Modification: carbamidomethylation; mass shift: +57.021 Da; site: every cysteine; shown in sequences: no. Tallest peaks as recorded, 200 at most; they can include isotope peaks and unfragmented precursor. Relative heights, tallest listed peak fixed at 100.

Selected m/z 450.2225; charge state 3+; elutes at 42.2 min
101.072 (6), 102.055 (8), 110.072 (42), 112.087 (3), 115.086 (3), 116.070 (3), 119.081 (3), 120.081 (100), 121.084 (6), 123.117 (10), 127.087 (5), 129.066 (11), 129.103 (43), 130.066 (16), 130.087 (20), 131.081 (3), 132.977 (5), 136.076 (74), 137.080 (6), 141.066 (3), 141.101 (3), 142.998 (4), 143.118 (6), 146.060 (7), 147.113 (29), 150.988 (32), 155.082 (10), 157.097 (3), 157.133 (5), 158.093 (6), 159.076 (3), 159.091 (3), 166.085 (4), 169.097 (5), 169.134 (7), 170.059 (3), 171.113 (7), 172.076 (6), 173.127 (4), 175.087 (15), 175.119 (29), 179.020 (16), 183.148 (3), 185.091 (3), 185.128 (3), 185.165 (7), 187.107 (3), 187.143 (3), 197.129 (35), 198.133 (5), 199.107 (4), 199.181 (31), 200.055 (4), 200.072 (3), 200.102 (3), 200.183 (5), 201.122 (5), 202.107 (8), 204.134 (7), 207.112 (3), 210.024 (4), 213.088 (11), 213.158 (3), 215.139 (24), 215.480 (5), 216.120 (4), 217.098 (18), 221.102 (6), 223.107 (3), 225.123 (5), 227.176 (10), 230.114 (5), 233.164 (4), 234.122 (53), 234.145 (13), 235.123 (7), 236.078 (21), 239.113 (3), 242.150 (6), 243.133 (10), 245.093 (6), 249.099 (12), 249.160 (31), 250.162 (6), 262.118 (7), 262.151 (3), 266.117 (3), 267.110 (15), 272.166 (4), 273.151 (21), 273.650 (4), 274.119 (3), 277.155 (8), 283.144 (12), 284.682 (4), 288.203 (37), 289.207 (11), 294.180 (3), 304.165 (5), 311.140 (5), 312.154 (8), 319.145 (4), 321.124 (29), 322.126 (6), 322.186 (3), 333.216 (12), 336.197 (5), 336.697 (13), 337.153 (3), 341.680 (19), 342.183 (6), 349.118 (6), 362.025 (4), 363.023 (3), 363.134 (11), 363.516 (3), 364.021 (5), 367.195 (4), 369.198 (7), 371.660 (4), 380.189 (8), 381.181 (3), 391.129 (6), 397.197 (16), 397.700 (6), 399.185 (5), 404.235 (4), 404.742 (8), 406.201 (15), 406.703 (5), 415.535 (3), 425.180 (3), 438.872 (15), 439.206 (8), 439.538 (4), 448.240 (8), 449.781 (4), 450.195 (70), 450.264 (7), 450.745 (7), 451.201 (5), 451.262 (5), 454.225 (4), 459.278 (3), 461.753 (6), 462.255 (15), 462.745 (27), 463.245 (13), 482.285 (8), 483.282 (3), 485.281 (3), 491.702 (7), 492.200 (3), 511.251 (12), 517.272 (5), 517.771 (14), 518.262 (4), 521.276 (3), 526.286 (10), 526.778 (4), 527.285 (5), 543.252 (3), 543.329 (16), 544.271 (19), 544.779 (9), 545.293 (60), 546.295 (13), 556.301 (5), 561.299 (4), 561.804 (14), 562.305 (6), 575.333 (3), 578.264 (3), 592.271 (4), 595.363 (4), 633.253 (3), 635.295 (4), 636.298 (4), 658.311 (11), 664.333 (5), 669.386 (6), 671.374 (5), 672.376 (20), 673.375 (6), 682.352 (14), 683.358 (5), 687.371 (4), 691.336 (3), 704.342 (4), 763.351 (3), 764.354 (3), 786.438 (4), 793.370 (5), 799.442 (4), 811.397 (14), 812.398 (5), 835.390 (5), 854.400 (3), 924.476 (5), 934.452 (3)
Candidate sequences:
- NFYIEHPDVSK [99%]
Mods: none
Chemical formula: C62H89N15O19
Theoretical neutral mass: 1347.6459 Da
Matched intensity: 37%
Bonds covered: 9 of 10
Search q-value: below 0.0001
From protein: RNA helicase (Esi_0104_0010, D7FGZ5)
Location: 89-99
Residues the ladder does not order: N1-F2
Labelled peaks: 102.055 = E immonium, 110.072 = H immonium, 120.081 = F immonium, 121.084 = F immonium M+1, 129.103 = y1-H2O, 130.087 = y1-NH3, 136.076 = Y immonium, 137.080 = Y immonium M+1, 147.113 = y1, 234.122 = a2, 234.145 = y2, 235.123 = a2 M+1, 245.093 = b2-NH3, 262.118 = b2, 273.151 = y5++, 273.650 = y5++ M+1, 312.154 = internal PDV, 333.216 = y3, 341.680 = y6++, 342.183 = y6++ M+1, 397.197 = y7-H2O++, 397.700 = y7-H2O++ M+1, 399.185 = internal PDVS, 406.201 = y7++, 406.703 = y7++ M+1, 425.180 = b3, 448.240 = y4, 454.225 = y8-NH3++, 462.745 = y8++, 463.245 = y8++ M+1, 544.271 = y9++, 545.293 = y5, 546.295 = y5 M+1, 682.352 = y6, 683.358 = y6 M+1, 811.397 = y7, 812.398 = y7 M+1, 924.476 = y8

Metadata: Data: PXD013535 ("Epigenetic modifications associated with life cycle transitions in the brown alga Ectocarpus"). The sample originates from Ectocarpus siliculosus. Experimental condition: strain: Ec32; material: histones from isolated nuclei; extract: acid-extracted histones, SDS-PAGE gel band, protease digest. Digest: trypsin. Fragmentation was carried out by HCD, with Q Exactive HF-X as the instrument.